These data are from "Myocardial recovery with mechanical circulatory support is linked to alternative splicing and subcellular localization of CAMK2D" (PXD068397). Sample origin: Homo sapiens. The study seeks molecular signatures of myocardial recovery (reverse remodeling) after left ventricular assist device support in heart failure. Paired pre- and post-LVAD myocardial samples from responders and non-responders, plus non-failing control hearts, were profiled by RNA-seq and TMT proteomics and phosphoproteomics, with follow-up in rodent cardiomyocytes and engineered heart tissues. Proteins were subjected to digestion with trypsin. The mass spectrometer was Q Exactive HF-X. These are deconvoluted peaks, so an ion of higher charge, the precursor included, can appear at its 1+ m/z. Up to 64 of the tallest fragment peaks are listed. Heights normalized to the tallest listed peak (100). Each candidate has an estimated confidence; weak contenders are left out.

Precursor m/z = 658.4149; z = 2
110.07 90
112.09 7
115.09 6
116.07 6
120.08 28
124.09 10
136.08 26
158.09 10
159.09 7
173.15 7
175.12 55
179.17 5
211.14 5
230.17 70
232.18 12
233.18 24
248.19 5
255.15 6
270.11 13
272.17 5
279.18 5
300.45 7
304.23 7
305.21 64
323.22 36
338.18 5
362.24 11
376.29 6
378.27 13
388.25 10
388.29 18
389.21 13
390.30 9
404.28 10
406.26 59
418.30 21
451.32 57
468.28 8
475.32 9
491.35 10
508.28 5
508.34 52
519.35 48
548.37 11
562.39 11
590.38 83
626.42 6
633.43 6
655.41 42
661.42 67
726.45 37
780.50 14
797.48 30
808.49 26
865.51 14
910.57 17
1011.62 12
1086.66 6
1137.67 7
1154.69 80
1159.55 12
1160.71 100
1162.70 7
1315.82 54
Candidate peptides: {"[TMTpro]-TLAAFGK[TMTpro]": "99%"}
Mods: a TMTpro tag on the N-terminus and a TMTpro tag on K7 | Theoretical neutral mass: 1314.8157 Da | Mass error: -0.3 ppm | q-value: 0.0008 | Taxon: Homo sapiens | Stretches of unproven order: none
Peak annotations: [(451.32, "y1"), (508.34, "y2"), (655.41, "y3"), (726.45, "y4"), (797.48, "y5"), (910.57, "y6"), (406.26, "b1"), (519.35, "b2"), (590.38, "b3"), (661.42, "b4"), (808.49, "b5"), (865.51, "b6"), (378.27, "a1"), (491.35, "a2"), (562.39, "a3"), (633.43, "a4"), (780.50, "a5"), (1315.82, "prec"), (120.08, "imm(F)"), (305.21, "whole tag")]